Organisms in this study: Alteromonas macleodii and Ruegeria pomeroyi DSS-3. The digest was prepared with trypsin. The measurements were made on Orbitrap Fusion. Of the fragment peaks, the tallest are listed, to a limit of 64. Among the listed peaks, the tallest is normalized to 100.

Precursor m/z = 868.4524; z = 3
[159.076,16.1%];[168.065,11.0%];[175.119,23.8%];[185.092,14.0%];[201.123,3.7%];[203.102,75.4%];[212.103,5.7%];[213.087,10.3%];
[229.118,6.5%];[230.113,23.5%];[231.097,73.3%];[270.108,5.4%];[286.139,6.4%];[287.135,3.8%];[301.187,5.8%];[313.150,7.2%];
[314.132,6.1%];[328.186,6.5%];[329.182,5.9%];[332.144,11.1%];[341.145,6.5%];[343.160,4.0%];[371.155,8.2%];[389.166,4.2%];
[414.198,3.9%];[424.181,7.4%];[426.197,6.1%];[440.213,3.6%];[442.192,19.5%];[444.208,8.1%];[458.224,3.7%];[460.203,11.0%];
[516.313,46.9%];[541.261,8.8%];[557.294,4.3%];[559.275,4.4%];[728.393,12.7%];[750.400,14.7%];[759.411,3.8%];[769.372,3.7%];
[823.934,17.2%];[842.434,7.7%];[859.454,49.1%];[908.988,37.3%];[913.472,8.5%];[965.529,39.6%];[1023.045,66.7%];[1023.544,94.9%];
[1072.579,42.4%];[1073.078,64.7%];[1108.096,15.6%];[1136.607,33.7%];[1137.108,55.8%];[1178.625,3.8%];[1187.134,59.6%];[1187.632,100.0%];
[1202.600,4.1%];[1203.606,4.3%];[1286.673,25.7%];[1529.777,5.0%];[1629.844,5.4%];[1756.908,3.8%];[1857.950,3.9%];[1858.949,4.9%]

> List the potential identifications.
TETGAVDLVAFGRPYIANPDLVER
Probability correct: 0.99

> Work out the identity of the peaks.
175.119 y1 | 516.313 y4 | 728.393 y6 | 842.434 y7 | 913.472 y8 | 1286.673 y11 | 750.400 y13(2+) | 823.934 y14(2+) | 859.454 y15(2+) | 908.988 y16(2+) | 965.529 y17(2+) | 1023.045 y18(2+) | 1072.579 y19(2+) | 1108.096 y20(2+) | 1136.607 y21(2+) | 1187.134 y22(2+) | 231.097 b2 | 332.144 b3 | 389.166 b4 | 460.203 b5 | 559.275 b6 | 287.135 y2-17 | 1629.844 y14-17 | 1178.625 y22-17(2+) | 213.087 b2-18 | 314.132 b3-18 | 371.155 b4-18 | 442.192 b5-18 | 541.261 b6-18 | 769.372 b8-18 | 1857.950 b18-18 | 203.102 a2 | 159.076 int TG | 201.123 int DL-28 | 212.103 int NP | 229.118 int DL | 230.113 int TGA | 286.139 int AVD | 328.186 int VDL | 329.182 int TGAV | 343.160 int GAVD | 440.213 int NPDL | 1023.544 y18(2+) 13C | 1073.078 y19(2+) 13C | 1137.108 y21(2+) 13C | 1187.632 y22(2+) 13C | 1858.949 b18-18 13C